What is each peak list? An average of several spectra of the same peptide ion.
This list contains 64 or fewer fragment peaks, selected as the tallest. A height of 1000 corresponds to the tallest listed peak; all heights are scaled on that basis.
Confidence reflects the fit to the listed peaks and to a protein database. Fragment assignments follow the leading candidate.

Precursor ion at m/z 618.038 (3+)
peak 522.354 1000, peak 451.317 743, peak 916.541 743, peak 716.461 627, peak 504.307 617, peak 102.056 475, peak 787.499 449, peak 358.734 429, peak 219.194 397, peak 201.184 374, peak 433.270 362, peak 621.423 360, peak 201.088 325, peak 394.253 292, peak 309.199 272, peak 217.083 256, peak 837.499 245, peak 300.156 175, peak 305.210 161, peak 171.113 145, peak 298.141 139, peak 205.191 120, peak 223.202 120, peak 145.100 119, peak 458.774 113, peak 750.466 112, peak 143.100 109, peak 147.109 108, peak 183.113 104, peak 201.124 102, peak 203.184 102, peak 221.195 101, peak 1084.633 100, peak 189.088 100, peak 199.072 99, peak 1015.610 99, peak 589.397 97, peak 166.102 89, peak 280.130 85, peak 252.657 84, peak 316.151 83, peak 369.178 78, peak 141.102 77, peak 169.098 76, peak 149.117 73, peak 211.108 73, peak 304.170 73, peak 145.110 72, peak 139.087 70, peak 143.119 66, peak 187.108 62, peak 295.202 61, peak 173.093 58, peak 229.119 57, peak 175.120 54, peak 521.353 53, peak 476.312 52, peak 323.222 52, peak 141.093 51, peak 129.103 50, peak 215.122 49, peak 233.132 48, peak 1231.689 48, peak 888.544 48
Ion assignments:
102.056: imm(E)
143.119: int VA-CO
169.098: int VS-H2O
171.113: int VA
173.093: int AE-CO
187.108: int VS
189.088: int SE-CO
199.072: int SE-H2O
201.088: int AE
201.124: int EV-CO
211.108: int EV-H2O
217.083: int SE
229.119: int EV
298.141: int EVS-H2O
300.156: int VAE
305.210: whole tag
316.151: int EVS
433.270: b1
451.317: y1
476.312: a2
504.307: b2
522.354: y2
589.397: a3
621.423: y3
716.461: b4
750.466: y4
787.499: b5
837.499: y5
888.544: a6
916.541: b6
1015.610: b7
1084.633: b8-H2O
1231.689: b9
Sequences that fit:
  [iTRAQ8plex]-QAIVAEVSEVAK[iTRAQ8plex] | 99%
Monoisotopic mass: 1851.0927 Da
Source protein: Large ribosomal subunit protein uL10 (rplJ, P0A7J3)
Protein's organism: Escherichia coli
Order taken from the database: I3-V4

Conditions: The material is from Escherichia coli. The technique used to fragment the peptides was HCD.